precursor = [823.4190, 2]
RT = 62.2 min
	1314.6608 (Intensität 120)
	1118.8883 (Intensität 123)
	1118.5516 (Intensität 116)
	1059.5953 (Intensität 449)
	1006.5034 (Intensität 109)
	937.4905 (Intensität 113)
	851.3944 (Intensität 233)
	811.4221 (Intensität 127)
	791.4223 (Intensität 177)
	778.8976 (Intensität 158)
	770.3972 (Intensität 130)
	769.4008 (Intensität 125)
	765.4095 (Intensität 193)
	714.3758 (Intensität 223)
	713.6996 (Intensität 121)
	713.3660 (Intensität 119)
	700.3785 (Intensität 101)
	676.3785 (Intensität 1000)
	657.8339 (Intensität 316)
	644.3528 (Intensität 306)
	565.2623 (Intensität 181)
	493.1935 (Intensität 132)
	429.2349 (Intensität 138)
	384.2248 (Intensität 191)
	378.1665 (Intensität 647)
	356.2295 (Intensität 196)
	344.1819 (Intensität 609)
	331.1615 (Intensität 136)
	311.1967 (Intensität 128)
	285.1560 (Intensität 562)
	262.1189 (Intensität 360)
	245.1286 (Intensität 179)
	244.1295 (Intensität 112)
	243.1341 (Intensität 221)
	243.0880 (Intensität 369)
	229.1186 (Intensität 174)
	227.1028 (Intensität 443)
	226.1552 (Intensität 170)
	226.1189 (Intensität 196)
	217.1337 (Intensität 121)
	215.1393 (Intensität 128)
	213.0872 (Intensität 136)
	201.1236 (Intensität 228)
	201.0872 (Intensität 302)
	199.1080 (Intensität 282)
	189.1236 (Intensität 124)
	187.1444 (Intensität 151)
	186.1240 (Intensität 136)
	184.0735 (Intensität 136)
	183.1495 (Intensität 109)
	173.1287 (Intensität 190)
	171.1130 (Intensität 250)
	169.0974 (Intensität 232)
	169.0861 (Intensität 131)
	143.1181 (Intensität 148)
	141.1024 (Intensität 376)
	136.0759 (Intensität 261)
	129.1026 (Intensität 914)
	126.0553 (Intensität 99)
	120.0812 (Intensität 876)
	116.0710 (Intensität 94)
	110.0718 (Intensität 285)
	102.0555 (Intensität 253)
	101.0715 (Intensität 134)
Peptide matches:
1) FNAGGHKVGLGFELEA - 0.90
Modifications: none; Mass error: -1.6 ppm; Bond coverage: 5 of 15; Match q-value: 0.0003; Protein match: Non-selective voltage-gated ion channel VDAC3 (Vdac3, Q60931); Species: Mus musculus; Measured neutral mass: 1644.823 Da; Order not fixed by the main ion series: F1-N2, A3-V8, G9-E13
Assignments:
262.1189 b2 +FN
811.4221 b8
1314.6608 b13
657.8339 b13 2+
714.3758 b14 2+ +L
778.8976 b15 2+ +E
201.0872 y2-H2O
102.0555 immonium E
110.0718 immonium H
120.0812 immonium F

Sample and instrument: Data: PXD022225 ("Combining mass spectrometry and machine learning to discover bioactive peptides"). Organism(s): Mus musculus. Conditions of this sample: material: brain; strain: C57BL/KS; genotype: Lepr db/+; health: lean control; time: age 15 weeks. The peptides under study were measured in the absence of a protease digestion step. The data were collected using HCD fragmentation.